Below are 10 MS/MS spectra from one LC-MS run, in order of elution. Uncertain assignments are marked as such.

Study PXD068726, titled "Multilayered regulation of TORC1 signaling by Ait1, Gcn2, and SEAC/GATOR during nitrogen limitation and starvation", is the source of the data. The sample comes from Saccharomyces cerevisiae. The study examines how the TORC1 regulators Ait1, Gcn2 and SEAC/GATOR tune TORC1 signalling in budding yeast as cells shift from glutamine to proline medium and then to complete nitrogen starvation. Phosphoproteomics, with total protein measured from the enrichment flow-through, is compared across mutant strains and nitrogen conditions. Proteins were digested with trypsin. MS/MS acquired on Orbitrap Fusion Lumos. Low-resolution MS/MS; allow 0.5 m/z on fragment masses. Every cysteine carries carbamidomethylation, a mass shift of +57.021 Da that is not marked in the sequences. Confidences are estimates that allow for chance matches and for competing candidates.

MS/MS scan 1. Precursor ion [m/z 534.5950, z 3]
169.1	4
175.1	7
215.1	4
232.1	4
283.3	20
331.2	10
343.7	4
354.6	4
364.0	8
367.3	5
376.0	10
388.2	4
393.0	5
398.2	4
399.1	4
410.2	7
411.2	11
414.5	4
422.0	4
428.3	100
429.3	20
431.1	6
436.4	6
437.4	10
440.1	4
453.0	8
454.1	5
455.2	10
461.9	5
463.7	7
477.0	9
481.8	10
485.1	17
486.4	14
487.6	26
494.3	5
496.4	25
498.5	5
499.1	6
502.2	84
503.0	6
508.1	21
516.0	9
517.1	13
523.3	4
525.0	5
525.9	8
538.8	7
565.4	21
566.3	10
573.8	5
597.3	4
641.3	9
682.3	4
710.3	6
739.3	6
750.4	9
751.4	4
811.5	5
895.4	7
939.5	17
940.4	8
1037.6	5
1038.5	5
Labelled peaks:
175.1,y1
232.1,y2
331.2,y3
428.3,y4
565.4,y5
283.3,y5(2+)
750.4,y7
376.0,y7(2+)
682.3,b5
739.3,b6
1037.6,b9
411.2,y4-NH3
641.3,b6-H3PO4
811.5,b8-H3PO4
939.5,b9-H3PO4
538.8,b10-H3PO4(2+)
455.2,b8(2+) or b4-H3PO4
502.2,p-H3PO4(3+)
429.3,y4 iso1
566.3,y5 iso1
751.4,y7 iso1
940.4,b9-H3PO4 iso1
Peptide: RQTS(ph)EGLGQHPVGR (prob. 0.50); RQT(ph)SEGLGQHPVGR (prob. 0.45)
Organism: Saccharomyces cerevisiae
Precursor neutral mass: 1600.763 Da

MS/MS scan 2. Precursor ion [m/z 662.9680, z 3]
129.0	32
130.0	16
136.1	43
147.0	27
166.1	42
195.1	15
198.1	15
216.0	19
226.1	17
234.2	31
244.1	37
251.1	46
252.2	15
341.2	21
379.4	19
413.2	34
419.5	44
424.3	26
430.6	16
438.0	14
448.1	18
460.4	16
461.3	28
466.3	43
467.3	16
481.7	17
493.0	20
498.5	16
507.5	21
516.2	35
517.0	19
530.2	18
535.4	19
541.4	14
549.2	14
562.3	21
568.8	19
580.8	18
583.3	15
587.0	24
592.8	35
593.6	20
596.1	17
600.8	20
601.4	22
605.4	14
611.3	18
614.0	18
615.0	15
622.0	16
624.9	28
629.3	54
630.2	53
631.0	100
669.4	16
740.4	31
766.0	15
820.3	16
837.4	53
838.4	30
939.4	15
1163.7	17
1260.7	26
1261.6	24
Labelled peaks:
147.0,y1
413.2,y3
541.4,y4
669.4,y5
740.4,y6
837.4,y7
419.5,y7(2+)
251.1,b2
198.1,b4(2+)
466.3,b5
629.3,b6
129.0,y1-H2O
136.1,imm(Y)
467.3,b5 iso1
838.4,y7 iso1
Peptide: IHGSAYPGGET(ph)PAQQHEK (prob. 0.99)
Modifications: phosphorylation on T11
Organism: Saccharomyces cerevisiae
Precursor neutral mass: 1985.882 Da
Residues whose order the peaks leave open: I1-H2, G3-S4, P7-T11, H16-E17

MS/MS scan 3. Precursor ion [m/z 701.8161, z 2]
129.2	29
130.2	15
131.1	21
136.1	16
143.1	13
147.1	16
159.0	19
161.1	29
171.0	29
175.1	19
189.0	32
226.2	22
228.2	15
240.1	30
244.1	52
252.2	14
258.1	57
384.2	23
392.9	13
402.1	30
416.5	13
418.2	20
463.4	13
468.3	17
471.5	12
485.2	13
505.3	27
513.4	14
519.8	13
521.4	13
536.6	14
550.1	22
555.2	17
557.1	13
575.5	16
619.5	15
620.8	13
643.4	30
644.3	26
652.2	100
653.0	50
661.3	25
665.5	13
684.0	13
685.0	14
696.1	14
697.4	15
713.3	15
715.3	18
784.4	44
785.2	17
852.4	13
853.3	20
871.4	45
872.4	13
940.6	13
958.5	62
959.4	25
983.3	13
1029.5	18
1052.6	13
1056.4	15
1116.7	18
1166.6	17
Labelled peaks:
147.1,y1
244.1,y2
402.1,y4
485.2,y9(2+)
1056.4,y10
189.0,b2
129.2,y1-H2O
226.2,y2-H2O
384.2,y4-H2O
713.3,y7-H3PO4
784.4,y8-H3PO4
871.4,y9-H3PO4
958.5,y10-H3PO4
1029.5,y11-H3PO4
171.0,b2-H2O
258.1,b3-H2O
661.3,b8-H3PO4
983.3,b10-H2O
161.1,a2
653.0,p-H3PO4(2+)
785.2,y8-H3PO4 iso1
959.4,y10-H3PO4 iso1
Peptide: TSSASSAS(ph)LEGTPK (prob. 0.85); TSSASSASLEGT(ph)PK (prob. 0.10)
Modifications: phosphorylation on S8
Organism: Saccharomyces cerevisiae
Precursor neutral mass: 1401.618 Da
Residues whose order the peaks leave open: T1-S2, S3-A4, S6-E10, G11-T12

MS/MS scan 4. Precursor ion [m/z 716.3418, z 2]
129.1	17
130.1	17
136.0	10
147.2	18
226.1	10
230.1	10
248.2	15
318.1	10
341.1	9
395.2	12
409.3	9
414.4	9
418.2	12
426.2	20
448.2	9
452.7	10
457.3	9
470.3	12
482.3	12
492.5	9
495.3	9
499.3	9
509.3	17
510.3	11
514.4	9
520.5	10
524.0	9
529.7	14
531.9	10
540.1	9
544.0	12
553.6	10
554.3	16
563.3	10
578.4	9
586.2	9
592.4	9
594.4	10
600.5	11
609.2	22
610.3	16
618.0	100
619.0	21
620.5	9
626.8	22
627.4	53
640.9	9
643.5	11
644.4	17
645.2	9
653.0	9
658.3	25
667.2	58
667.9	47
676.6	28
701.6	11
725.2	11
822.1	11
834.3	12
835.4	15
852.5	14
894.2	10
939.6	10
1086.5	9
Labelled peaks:
147.2,y1
248.2,y2
395.2,y3
482.3,y4
610.3,y5
129.1,y1-H2O
226.1,b2-H3PO4
426.2,b4-H3PO4
627.4,b6-H3PO4
852.5,b8-H3PO4
1086.5,b10-H3PO4
544.0,b10-H3PO4(2+)
409.3,a3
667.2,p-H3PO4(2+)
Peptide: S(ph)RISSNPQSFTK (prob. 0.65); SRIS(ph)SNPQSFTK (prob. 0.25); SRISS(ph)NPQSFTK (prob. 0.05)
Organism: Saccharomyces cerevisiae
Precursor neutral mass: 1430.669 Da

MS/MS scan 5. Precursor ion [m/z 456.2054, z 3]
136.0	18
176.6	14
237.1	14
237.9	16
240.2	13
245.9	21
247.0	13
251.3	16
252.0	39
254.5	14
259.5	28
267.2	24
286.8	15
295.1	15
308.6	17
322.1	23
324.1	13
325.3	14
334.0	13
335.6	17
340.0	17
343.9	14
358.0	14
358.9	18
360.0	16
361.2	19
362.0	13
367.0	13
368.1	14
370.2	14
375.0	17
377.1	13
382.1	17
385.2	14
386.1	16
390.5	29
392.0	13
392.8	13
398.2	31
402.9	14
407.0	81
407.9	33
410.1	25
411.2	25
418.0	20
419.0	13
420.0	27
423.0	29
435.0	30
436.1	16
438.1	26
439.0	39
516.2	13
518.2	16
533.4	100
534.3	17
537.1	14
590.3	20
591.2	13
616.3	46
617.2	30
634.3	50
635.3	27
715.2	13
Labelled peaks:
322.1,y2
533.4,y4
634.3,y5
252.0,b2
534.3,y4 iso1
635.3,y5 iso1
Peptide: HNSNT(ph)VTPNFR (prob. 0.65); HNS(ph)NTVTPNFR (prob. 0.20); HNSNTVT(ph)PNFR (prob. 0.10)
Organism: Saccharomyces cerevisiae
Precursor neutral mass: 1365.594 Da

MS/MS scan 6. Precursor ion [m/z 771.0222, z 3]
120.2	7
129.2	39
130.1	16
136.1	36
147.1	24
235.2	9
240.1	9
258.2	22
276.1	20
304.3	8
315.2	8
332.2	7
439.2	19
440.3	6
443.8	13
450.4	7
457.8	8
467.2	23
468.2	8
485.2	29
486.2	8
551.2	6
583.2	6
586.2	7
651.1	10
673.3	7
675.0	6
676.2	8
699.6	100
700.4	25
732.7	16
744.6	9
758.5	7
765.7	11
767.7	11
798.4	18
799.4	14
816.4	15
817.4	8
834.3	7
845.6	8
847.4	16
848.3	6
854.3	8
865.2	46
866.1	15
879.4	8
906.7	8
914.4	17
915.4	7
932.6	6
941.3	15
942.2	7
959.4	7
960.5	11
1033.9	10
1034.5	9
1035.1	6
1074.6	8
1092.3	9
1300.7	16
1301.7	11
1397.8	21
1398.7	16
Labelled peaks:
147.1,y1
276.1,y2
439.2,y3
586.2,y4
673.3,y5
847.4,y7
960.5,y8
1300.7,y11
651.1,y11(2+)
1397.8,y12
699.6,y12(2+)
865.2,y15(2+)
1092.3,y19(2+)
315.2,b3
583.2,b5
914.4,b8
676.2,b12(2+)
732.7,b13(2+)
129.2,y1-H2O
258.2,y2-H2O
906.7,y16-H2O(2+)
485.2,b5-H3PO4
854.3,b16-H2O(2+)
1033.9,b19-H3PO4(2+)
816.4,b8-H3PO4 or y14(2+)
1074.6,y9 or b19-NH3(2+)
120.2,imm(F)
136.1,imm(Y)
440.3,y3 iso1
486.2,b5-H3PO4 iso1
848.3,y7 iso1
1301.7,y11 iso1
1398.7,y12 iso1
Peptide: KGES(ph)TPPHPPENLSSSFYEK (prob. 0.65); KGEST(ph)PPHPPENLSSSFYEK (prob. 0.35)
Organism: Saccharomyces cerevisiae
Precursor neutral mass: 2310.045 Da

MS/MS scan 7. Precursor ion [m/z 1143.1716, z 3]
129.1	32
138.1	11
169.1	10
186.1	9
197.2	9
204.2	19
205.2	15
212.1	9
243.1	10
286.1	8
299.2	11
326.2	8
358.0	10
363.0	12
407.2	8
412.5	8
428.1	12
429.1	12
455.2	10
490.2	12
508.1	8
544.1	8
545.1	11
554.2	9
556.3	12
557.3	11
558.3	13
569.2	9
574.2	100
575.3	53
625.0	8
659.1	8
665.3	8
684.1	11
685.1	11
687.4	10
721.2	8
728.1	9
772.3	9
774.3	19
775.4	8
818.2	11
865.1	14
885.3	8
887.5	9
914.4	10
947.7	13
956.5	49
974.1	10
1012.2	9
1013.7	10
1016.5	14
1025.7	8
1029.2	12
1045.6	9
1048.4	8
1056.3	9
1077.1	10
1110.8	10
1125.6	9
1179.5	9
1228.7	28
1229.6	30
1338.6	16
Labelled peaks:
363.0,y3
574.2,y5
687.4,y6
774.3,y7
1016.5,y9
1228.7,y11
407.2,b4
818.2,b7
1048.4,b9
129.1,y1-H2O
556.3,y5-H2O
490.2,b5-H3PO4
685.1,b6-H2O
885.3,y8-NH3 or b24(3+)
947.7,y26(3+) or y18-NH3(2+)
1110.8,p-H3PO4(3+)
775.4,y7 iso1
Peptide: FGSDT(ph)DDDDIDLKPVEGGKDPDNQSLPNSEK (prob. 0.70); FGS(ph)DTDDDDIDLKPVEGGKDPDNQSLPNSEK (prob. 0.20)
Organism: Saccharomyces cerevisiae
Precursor neutral mass: 3426.493 Da

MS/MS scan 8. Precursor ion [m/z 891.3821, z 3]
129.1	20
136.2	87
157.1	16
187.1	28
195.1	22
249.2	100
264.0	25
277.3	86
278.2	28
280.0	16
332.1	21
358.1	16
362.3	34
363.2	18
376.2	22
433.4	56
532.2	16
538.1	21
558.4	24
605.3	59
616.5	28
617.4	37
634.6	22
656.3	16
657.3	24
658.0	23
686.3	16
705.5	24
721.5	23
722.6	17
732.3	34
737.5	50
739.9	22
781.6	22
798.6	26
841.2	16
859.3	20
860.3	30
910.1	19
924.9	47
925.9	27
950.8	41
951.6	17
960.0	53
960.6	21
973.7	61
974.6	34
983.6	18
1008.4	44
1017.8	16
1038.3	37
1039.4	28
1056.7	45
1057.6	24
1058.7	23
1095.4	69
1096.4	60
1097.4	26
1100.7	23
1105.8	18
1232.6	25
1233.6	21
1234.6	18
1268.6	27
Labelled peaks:
433.4,y4
605.3,y6
1038.3,y10
1095.4,y11
1232.6,y12
739.9,y14(2+)
924.9,y18(2+)
1008.4,y19(2+)
1105.8,y21(2+)
737.5,y21(3+)
277.3,b2
376.2,b3
657.3,b6
157.1,y1-H2O
249.2,a2
1056.7,y21-H3PO4(2+) or y20(2+)
136.2,imm(Y)
1039.4,y10 iso1
1096.4,y11 iso1
1233.6,y12 iso1
Peptide: IYVSPPS(ph)PTGDFVHGSCADGDNGSR (prob. 0.85); IYVSPPSPT(ph)GDFVHGSCADGDNGSR (prob. 0.05); IYVS(ph)PPSPTGDFVHGSCADGDNGSR (prob. 0.05)
Modifications: phosphorylation on S7
Organism: Saccharomyces cerevisiae
Precursor neutral mass: 2671.124 Da
Residues whose order the peaks leave open: I1-Y2, P8-D11, F12-V13, S16-D19, G20-D21, N22-R25

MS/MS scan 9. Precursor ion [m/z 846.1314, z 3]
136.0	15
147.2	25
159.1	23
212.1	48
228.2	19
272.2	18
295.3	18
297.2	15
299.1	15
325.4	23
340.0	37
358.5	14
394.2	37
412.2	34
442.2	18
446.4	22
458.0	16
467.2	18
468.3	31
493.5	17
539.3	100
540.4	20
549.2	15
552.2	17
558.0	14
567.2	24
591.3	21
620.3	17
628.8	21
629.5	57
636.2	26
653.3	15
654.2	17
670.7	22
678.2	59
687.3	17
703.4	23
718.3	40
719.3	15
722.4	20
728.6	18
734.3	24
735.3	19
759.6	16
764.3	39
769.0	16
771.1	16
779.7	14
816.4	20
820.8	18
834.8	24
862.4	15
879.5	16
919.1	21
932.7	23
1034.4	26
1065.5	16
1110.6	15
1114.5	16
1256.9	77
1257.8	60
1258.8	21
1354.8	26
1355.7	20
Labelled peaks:
147.2,y1
442.2,y4
539.3,y5
764.3,y7
1354.8,y12
678.2,y12(2+)
771.1,y14(2+)
820.8,y15(2+)
159.1,b2
272.2,b3
228.2,y2-H2O
932.7,y9-H3PO4
412.2,b5-H2O
879.5,b9-H2O
1065.5,b11-H2O
540.4,y5 iso1
1355.7,y12 iso1
Peptide: TGLGTPNQQVSVPNIVS(ph)PKPPVVK (prob. 0.99)
Modifications: phosphorylation on S17
Organism: Saccharomyces cerevisiae
Precursor neutral mass: 2535.372 Da
Residues whose order the peaks leave open: T1-G2, G4-Q9, S11-V12, P13-S17, P18-K19, P21-V23

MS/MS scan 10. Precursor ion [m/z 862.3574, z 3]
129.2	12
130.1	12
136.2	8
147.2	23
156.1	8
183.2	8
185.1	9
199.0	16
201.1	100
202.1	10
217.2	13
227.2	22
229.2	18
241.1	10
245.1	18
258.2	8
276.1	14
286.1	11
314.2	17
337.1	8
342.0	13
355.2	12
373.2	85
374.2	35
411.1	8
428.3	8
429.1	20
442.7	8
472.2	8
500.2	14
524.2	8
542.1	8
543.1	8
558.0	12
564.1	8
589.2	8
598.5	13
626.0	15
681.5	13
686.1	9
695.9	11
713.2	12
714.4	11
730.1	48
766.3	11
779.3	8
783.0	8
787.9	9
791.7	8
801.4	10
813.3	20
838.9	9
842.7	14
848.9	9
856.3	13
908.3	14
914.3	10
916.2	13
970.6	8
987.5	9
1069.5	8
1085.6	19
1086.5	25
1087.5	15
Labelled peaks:
147.2,y1
276.1,y2
373.2,y3
472.2,y4
714.4,y6
1085.6,y9
681.5,y11(2+)
730.1,y12(2+)
916.2,y15(2+)
229.2,b2
442.7,b7(2+)
129.2,y1-H2O
258.2,y2-H2O
355.2,y3-H2O
914.3,b8-H3PO4
201.1,a2
Peptide: DIDS(ph)EDEQDPFESHFNQVPEK (prob. 0.99)
Modifications: phosphorylation on S4
Organism: Saccharomyces cerevisiae
Precursor neutral mass: 2584.050 Da
Residues whose order the peaks leave open: D1-I2, D3-D6, Q8-D9, F11-E12, S13-F15, N16-Q17